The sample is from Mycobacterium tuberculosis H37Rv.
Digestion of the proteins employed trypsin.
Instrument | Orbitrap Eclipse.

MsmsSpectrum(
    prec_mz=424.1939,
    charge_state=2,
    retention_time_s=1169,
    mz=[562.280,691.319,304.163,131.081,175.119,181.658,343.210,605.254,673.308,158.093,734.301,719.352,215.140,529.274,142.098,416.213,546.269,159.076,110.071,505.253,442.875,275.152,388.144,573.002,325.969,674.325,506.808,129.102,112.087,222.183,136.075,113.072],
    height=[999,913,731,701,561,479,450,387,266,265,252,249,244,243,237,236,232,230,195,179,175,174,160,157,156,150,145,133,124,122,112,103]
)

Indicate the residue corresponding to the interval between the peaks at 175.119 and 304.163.
A difference of 129.044 is observed; it matches glutamate (E), residue mass 129.043.

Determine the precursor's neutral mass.
M = (m/z − 1.00728) × 2 = 846.373 Da.

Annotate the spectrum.
R-NH3 immonium = 112.087, y1-NH3 = 158.093, y1 = 175.119, a2 = 215.140, y2 = 304.163, y5 = 605.254, y6 = 734.301

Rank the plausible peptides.
1. LEDADER (probable, 95%)

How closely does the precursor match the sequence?
Theory gives m/z 424.1932; the error is then +1.6 ppm.

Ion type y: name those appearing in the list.
y1, y2, y5 and y6.

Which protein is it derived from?
Polyketide synthetase MbtD (Polyketide synthase) (mbtD, P71719), residues 986 to 992.

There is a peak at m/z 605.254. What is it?
The ion y5 accounts for m/z 605.254: the last 5 residues (DADER), charge 1+.